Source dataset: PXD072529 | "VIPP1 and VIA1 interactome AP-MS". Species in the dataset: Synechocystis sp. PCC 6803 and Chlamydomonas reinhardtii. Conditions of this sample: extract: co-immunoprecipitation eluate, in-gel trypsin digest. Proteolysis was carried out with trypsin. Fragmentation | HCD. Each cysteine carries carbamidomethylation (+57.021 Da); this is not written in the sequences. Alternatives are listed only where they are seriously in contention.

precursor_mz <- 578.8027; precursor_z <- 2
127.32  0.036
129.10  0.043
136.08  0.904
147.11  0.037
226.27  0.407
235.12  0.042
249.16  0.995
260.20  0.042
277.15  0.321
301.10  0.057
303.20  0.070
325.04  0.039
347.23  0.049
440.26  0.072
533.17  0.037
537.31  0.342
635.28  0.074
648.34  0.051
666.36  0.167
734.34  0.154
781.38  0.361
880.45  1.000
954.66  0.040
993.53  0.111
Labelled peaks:
| m/z | ion |
|---|---|
| 147.11 | y1 +K |
| 303.20 | y3 +GV |
| 440.26 | y4 +H |
| 537.31 | y5 +P |
| 666.36 | y6 +E |
| 781.38 | y7 +D |
| 880.45 | y8 +V |
| 993.53 | y9 +I |
| 277.15 | b2 +YI |
| 129.10 | y1-H2O |
| 648.34 | y6-H2O |
| 249.16 | a2 |
| 235.12 | internal PH |
| 136.08 | Imm-Y |
Top hit: YIVDEPHGVK
Reliability: 0.99
Modified residues: none; Elemental formula: C53H81N13O16; Precursor mass error: -1.4 ppm; Stretches of unproven order: G8-V9